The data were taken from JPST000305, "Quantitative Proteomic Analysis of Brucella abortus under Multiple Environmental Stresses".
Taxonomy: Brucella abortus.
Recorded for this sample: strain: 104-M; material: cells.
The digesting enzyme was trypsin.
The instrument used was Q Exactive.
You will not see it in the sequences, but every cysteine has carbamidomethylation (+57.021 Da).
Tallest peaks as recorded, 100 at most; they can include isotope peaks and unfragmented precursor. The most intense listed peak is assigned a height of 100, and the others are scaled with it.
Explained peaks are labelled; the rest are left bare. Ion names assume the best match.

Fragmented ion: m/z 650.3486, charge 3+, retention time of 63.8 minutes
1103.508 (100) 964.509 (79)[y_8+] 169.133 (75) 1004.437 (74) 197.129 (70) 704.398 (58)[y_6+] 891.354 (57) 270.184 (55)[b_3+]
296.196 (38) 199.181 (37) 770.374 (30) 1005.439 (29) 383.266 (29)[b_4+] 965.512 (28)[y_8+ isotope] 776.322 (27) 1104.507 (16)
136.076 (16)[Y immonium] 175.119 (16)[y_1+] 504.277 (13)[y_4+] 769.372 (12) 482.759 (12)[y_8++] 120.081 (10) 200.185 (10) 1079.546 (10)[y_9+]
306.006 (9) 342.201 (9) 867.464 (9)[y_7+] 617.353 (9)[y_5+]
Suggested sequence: GVILIGDTTDPYSLETVR - very high, 99%
Modified residues: none
Molecular formula: C86H141N21O30
Precursor error: +4.4 ppm
Matched intensity: 36%
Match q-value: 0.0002
Source protein: RNA methyltransferase, TrmH family (BruAb1_0146, Q57FM6)
Species: Brucella abortus
Precursor neutral mass: 1948.024 Da
Order not fixed by the main ion series: G1-I3, I5-T9, E15-V17